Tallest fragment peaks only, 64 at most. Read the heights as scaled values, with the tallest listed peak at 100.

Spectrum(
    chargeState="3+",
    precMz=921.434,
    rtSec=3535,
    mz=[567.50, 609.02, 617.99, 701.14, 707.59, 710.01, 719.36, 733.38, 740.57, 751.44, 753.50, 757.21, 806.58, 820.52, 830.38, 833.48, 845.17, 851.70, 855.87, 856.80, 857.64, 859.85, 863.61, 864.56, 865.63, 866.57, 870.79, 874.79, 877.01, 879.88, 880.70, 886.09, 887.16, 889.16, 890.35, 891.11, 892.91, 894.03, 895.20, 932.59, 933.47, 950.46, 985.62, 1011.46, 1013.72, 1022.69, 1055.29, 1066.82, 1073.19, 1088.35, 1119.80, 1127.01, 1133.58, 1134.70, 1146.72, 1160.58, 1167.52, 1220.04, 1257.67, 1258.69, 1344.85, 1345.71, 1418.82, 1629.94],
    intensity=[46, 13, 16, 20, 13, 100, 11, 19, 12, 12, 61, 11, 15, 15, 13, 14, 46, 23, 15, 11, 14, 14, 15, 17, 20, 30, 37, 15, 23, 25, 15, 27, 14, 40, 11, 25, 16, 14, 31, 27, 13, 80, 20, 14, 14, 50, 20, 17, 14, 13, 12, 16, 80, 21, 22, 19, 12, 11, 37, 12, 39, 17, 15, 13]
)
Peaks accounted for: 733.38 -> y(7), 820.52 -> y(8) +S, 1133.58 -> y(11) +PSE, 567.50 -> y(11)²⁺, 1418.82 -> y(14) +PST, 710.01 -> y(14)²⁺, 753.50 -> y(15)²⁺ +S, 1022.69 -> y(21)²⁺, 1073.19 -> y(22)²⁺ +T, 1146.72 -> y(23)²⁺ +F, 719.36 -> b(6), 863.61 -> b(8) +GS, 1257.67 -> b(12), 1629.94 -> b(16), 806.58 -> b(16)-H2O²⁺, 932.59 -> y(9)-NH3 or b(9)-H2O, 950.46 -> b(9) or y(19)²⁺, 1134.70 -> y(11) iso1, 1258.69 -> b(12) iso1
Interpretation: GYSYFTGSSPPLSPSTPSESPTFSPGK
How sure: 90%
Modifications: none
Formula: C125H180N28O43
Calculated monoisotopic mass: 2761.2759 Da
Cleavages seen: 9 of 26
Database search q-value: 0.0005
Order not shown by the fragments: G1-Y4, G7-S8, S9-L12, P14-T16, P17-E19, P21-K27

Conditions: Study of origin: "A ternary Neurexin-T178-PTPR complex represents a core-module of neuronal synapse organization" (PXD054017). Organisms in this study: Mus musculus and Rattus norvegicus. Conditions of this sample: material: brain membrane fraction; treatment: affinity purification with anti-RTN4R; method: Orbitrap Elite, CID top10. The digesting enzyme was trypsin. Fragment m/z values are accurate only to about 0.5.